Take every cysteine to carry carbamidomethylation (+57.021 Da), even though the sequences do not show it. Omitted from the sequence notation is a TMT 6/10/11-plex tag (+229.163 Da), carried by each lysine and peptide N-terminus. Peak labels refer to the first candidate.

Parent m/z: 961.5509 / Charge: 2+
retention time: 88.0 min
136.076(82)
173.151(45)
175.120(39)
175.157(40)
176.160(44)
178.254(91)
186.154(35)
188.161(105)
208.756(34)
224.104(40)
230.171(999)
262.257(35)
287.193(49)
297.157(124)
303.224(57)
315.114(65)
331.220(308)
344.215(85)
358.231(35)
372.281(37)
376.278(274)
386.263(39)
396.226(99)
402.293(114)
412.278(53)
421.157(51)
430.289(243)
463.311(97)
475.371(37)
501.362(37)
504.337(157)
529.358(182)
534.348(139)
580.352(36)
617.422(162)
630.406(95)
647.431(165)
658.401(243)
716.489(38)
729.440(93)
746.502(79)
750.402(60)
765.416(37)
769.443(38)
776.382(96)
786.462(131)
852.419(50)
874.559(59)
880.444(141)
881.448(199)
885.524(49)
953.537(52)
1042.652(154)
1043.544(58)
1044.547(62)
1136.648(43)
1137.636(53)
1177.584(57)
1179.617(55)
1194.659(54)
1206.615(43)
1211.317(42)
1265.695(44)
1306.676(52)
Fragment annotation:
376.278: y1
504.337: y2
617.422: y3
716.489: y4
1136.648: y7
331.220: b1
430.289: b2
529.358: b3
658.401: b4
729.440: b5
786.462: b6
1043.544: b8
1206.615: b9
412.278: b2-H2O
303.224: a1
402.293: a2
501.362: a3
630.406: a4
315.114: internal GPC
421.157: internal PCY
136.076: immonium Y
230.171: cleaved tag
1044.547: b8 isotope
Top hit: TVVEAGPCYVIQK [secure]
Mods: only the fixed ones
Molecular formula: C81[13C]8H146N18[15N]2O24S
Calculated monoisotopic mass: 1921.0749 Da
Precursor mass error: +6.4 ppm
Intensity explained: 56%
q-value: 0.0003
From protein: Large ribosomal subunit protein uL3 (rplC, Q250N2)
Observed mass: 1921.087 Da
Cleavage: one end was not made by the enzyme

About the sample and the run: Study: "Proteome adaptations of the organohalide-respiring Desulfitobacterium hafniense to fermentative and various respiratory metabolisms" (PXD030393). The sample was obtained from Desulfitobacterium hafniense DCB-2. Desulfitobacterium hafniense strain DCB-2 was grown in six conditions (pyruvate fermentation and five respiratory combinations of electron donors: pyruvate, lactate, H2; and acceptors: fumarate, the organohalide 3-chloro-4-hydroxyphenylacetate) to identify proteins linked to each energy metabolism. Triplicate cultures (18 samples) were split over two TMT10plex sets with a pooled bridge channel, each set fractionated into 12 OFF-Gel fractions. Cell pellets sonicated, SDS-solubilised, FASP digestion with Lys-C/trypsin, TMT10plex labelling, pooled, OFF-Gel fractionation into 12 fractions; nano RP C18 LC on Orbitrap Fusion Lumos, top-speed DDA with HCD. Sample details: strain: DCB-2; material: cells; extract: OFF-Gel peptide fraction; fraction: 07. Protein digestion was performed with trypsin. The peptide ions were fragmented by HCD; the mass spectrometer was Orbitrap Fusion Lumos.